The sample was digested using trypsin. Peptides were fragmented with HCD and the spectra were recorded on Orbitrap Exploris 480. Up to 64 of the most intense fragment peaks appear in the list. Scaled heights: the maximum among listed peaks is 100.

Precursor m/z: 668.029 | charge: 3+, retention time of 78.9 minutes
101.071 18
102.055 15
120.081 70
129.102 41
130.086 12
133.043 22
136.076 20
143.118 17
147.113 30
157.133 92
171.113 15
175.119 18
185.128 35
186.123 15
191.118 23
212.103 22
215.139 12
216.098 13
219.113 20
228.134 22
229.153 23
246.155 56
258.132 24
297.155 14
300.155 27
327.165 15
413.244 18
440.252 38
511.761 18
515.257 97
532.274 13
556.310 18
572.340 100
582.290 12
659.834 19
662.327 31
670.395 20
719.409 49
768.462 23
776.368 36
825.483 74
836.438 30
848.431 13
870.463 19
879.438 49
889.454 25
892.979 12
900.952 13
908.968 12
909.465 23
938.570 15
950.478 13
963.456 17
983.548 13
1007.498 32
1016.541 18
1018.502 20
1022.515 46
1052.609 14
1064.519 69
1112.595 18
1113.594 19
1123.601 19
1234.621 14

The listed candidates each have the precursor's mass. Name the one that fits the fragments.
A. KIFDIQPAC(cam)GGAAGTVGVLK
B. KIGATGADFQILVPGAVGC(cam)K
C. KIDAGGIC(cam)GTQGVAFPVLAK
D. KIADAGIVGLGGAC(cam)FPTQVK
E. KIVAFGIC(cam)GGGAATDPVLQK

Option D: KIADAGIVGLGGAC(cam)FPTQVK. b and y ions that find a matching peak: 1 for A, 1 for B, 3 for C, 14 for D and 2 for E.

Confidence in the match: confident, 99%
Labelled peaks: 101.071 Imm-Q, 120.081 Imm-F, 129.102 y1-H2O, 130.086 y1-NH3, 133.043 Imm-C(cam), 147.113 y1, 228.134 int(GLG), 229.153 y2-NH3, 300.155 int(IAD), 327.165 int(PTQ), 413.244 b9²⁺, 556.310 b6, 572.340 y5, 719.409 y6, 768.462 b8, 825.483 b9, 879.438 y7, 938.570 b10, 950.478 y8, 1007.498 y9, 1052.609 b12, 1064.519 y10, 1234.621 y12